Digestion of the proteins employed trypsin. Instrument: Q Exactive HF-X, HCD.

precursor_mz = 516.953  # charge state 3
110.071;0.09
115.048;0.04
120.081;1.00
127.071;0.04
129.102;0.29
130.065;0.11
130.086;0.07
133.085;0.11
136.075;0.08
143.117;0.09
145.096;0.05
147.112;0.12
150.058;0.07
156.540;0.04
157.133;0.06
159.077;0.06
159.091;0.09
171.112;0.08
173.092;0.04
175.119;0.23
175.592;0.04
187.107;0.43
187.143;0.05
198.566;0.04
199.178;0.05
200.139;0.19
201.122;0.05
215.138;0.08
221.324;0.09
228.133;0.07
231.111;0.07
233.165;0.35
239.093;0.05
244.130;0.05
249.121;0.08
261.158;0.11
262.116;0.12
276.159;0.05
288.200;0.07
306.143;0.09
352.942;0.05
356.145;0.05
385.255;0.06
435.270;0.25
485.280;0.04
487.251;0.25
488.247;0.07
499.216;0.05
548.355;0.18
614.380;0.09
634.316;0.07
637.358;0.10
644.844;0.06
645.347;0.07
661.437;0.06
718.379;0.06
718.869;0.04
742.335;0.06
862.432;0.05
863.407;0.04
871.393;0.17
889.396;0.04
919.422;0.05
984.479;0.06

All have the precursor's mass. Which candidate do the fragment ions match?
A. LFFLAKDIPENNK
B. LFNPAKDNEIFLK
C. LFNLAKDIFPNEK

C.

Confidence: 99%
Ion assignments:
ion	m/z
imm F	120.081
y1-H2O	129.102
y1-NH3	130.086
y1	147.112
a2	233.165
y4++	244.130
b2	261.158
y2	276.159
y4	487.251
y5	634.316
b11++	637.358
y11++	644.844
y11++ iso1	645.347
y12++	718.379
y7	862.432